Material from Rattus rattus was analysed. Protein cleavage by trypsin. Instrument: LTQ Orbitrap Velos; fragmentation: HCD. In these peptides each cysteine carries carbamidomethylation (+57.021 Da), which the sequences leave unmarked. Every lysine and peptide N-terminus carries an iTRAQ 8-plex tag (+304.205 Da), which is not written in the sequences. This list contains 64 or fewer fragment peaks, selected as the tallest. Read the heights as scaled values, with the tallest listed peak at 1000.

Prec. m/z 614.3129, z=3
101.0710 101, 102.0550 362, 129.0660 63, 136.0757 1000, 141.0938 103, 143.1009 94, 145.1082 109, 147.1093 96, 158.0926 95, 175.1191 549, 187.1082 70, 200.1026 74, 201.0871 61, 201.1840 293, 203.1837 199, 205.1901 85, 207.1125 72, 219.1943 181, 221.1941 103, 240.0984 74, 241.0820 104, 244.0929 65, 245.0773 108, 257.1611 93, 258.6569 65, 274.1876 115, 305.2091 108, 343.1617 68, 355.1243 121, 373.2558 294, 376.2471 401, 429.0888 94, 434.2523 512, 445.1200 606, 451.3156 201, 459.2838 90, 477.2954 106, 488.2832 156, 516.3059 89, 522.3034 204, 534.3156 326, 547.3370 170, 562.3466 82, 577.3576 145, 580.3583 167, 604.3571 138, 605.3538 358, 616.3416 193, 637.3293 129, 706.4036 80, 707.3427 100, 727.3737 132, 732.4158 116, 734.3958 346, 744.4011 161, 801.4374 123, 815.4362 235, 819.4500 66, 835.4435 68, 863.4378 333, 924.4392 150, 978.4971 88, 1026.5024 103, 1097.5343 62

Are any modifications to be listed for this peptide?
No, nothing to report.

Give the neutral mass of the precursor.
1839.917 Da, where the mass equals 3 times (m/z − 1.00728).

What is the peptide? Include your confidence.
ATGAEEYAQQDVVR
Estimated confidence: secure, 99%

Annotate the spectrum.
- imm Q, 101.0710
- imm E, 102.0550
- int GA, 129.0660
- imm Y, 136.0757
- y1-NH3, 158.0926
- y1, 175.1191
- int AQ, 200.1026
- int AE, 201.0871
- int QD, 244.0929
- y2-NH3, 257.1611
- y2, 274.1876
- cleaved tag, 305.2091
- int QDV, 343.1617
- y3, 373.2558
- b1, 376.2471
- b2-H2O, 459.2838
- b2, 477.2954
- y4, 488.2832
- b3-H2O, 516.3059
- b3, 534.3156
- a4, 577.3576
- b4, 605.3538
- y5, 616.3416
- a5, 706.4036
- y6-NH3, 727.3737
- b5, 734.3958
- y6, 744.4011
- y7, 815.4362
- a6, 835.4435
- b6, 863.4378
- y8, 978.4971
- b7, 1026.5024
- b8, 1097.5343

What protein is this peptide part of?
2',3'-cyclic-nucleotide 3'-phosphodiesterase (Cnp, P13233, Rattus norvegicus), residues 261 to 274.

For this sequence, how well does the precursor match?
The theoretical m/z is 614.3163, which gives an error of -5.5 ppm.

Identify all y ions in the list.
y1, y2, y3, y4, y5, y6, y7 and y8.

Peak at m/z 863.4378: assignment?
m/z 863.4378, ion b6, the first 6 residues (ATGAEE), charge 1+.